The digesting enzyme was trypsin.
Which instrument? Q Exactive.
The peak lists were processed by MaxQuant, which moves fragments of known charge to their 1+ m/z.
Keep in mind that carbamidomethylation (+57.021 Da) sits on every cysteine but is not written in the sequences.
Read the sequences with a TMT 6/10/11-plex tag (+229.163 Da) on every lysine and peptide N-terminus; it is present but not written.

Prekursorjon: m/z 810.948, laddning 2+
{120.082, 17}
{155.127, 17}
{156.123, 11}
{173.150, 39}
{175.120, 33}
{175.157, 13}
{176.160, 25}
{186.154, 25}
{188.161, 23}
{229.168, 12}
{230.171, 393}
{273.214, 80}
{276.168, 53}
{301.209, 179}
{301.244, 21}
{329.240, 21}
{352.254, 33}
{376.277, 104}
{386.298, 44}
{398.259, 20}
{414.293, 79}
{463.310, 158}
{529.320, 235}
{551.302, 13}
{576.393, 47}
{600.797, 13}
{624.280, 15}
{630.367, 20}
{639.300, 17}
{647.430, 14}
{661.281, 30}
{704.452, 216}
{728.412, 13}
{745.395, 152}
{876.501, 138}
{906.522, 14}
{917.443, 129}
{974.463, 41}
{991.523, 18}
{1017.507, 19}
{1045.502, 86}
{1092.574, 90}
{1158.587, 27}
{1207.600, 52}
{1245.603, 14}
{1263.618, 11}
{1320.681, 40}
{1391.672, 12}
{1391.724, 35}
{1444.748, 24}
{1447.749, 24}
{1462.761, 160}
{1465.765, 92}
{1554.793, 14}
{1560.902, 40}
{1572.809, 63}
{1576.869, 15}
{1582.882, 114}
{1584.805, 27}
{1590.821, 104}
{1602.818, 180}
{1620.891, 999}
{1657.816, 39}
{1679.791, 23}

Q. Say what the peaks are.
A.
| m/z | ion |
|---|---|
| 376.28 | y1+ +K |
| 463.31 | y2+ +S |
| 576.39 | y3+ +I |
| 647.43 | y4+ +A |
| 704.45 | y5+ +G |
| 876.50 | y7+ +GD |
| 991.52 | y8+ +D |
| 1092.57 | y9+ +T |
| 1207.60 | y10+ +D |
| 1320.68 | y11+ +I |
| 301.21 | b1+ +A |
| 414.29 | b2+ +I |
| 529.32 | b3+ +D |
| 630.37 | b4+ +T |
| 745.40 | b5+ +D |
| 917.44 | b7+ +GD |
| 974.46 | b8+ +G |
| 1045.50 | b9+ +A |
| 1158.59 | b10+ +I |
| 273.21 | a1+ |
| 386.30 | a2+ |
| 1017.51 | a9+ |
| 1620.89 | parent+ |
| 230.17 | cleaved tag |

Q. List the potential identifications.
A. AIDTDGDGAISK
Certainty: 0.99
Could also be: none